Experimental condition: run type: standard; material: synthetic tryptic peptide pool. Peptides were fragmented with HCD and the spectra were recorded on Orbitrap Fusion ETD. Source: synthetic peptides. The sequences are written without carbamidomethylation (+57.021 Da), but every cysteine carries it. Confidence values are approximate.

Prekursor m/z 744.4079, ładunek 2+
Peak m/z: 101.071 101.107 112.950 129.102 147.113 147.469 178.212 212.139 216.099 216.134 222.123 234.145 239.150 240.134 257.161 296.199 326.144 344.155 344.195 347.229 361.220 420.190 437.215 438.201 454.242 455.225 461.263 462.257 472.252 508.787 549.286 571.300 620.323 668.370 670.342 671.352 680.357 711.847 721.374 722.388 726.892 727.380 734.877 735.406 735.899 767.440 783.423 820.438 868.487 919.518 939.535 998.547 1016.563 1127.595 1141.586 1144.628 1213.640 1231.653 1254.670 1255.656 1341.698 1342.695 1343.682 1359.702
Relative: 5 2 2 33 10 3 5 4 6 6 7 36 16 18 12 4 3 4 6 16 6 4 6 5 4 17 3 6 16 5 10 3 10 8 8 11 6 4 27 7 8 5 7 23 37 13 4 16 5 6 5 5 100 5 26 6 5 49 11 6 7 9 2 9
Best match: KQSQPVVTASDISK
Posterior probability: 99%
Other possibilities: none close
Modifications: none; Chemical formula: C63H110N18O23; Calculated monoisotopic mass: 1486.7991 Da; Backbone bonds with an ion: 13 of 13; Precursor neutral mass: 1486.801 Da
Assignments: imm Q (101.071), a1+ (101.107), y1-H2O+ (129.102), y1+ (147.113), internal QS (216.099), y2-H2O+ (216.134), y2+ (234.145), b2-H2O+ (239.150), b2-NH3+ (240.134), b2+ (257.161), internal PVV (296.199), internal QSQ-H2O (326.144), internal QSQ (344.155), b3+ (344.195), y3+ (347.229), b4-H2O+ (454.242), b4-NH3+ (455.225), b9-H2O++ (461.263), y4+ (462.257), b4+ (472.252), y10++ (508.787), y5+ (549.286), b11++ (571.300), y6+ (620.323), b6+ (668.370), b13++ (671.352), y13++ (680.357), y7+ (721.374), y7+ M+1 (722.388), p-H2O++ (735.406), p-NH3++ (735.899), b7+ (767.440), y8+ (820.438), b8+ (868.487), y9+ (919.518), b9+ (939.535), y10-H2O+ (998.547), y10+ (1016.563), y11-NH3+ (1127.595), b11+ (1141.586), y11+ (1144.628), y12-H2O+ (1213.640), y12+ (1231.653), b12+ (1254.670), b12+ M+1 (1255.656), b13+ (1341.698), y13-NH3+ (1342.695), y13-NH3+ M+1 (1343.682), y13+ (1359.702)